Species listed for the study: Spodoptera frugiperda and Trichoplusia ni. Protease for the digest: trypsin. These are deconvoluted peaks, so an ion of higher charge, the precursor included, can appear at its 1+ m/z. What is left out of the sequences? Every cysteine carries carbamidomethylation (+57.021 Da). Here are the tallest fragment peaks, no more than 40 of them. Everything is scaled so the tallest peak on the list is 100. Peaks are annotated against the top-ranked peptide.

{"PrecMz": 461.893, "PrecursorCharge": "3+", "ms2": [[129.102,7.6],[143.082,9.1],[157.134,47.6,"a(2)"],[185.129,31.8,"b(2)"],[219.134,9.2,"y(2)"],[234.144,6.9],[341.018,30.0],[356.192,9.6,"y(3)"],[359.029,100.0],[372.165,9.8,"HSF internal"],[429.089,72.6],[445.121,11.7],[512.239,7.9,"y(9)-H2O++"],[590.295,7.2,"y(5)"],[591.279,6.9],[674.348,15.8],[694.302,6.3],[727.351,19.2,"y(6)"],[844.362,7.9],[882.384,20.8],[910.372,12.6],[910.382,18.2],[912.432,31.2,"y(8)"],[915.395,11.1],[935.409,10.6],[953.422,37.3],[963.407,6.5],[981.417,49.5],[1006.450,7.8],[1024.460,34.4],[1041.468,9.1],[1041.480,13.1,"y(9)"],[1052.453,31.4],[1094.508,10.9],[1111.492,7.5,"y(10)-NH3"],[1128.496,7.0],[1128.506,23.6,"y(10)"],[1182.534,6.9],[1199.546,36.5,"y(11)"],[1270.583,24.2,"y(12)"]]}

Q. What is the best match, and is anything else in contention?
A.
1. LAASEGQHSFHLS 99%

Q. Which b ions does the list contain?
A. b2.

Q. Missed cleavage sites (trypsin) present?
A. No site was missed.

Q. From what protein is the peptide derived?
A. E3 ubiquitin-protein ligase (LOC118262701, A0A9R0DUG3, Spodoptera frugiperda), residues 2316 to 2328; number of other genes with the same peptide: 4.